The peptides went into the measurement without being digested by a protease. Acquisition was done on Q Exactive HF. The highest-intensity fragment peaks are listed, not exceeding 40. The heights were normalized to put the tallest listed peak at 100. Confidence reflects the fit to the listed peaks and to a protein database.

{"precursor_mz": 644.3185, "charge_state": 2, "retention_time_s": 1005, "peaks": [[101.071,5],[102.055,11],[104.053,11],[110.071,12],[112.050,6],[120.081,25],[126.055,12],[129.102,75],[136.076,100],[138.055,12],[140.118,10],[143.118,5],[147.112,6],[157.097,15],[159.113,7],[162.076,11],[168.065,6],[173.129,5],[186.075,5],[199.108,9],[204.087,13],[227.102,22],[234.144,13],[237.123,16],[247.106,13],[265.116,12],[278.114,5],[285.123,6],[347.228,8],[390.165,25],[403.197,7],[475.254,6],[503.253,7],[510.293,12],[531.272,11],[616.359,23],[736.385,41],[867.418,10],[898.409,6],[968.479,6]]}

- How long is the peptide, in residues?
  11 residues.

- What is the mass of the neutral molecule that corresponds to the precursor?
  1286.622 Da. Working: subtract the proton mass 1.00728 from the m/z, then multiply by 2.

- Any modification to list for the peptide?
  Negative.

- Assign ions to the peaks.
  y1: 147.11
y2: 234.14
y3: 347.23
y4: 510.29
y6: 736.39
y7: 867.42
y8: 968.48
b2: 157.10
b4-H2O: 403.20
a2: 129.10
internal-PE-CO: 199.11
internal-PE: 227.10
internal-YT-CO: 237.12
internal-YT-H2O: 247.11
internal-YT: 265.12
internal-PEY: 390.17
internal-PEYL: 503.25
Imm-E: 102.06
Imm-M: 104.05
Imm-Y: 136.08

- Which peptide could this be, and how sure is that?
  * GVYTMPEYLSK 99%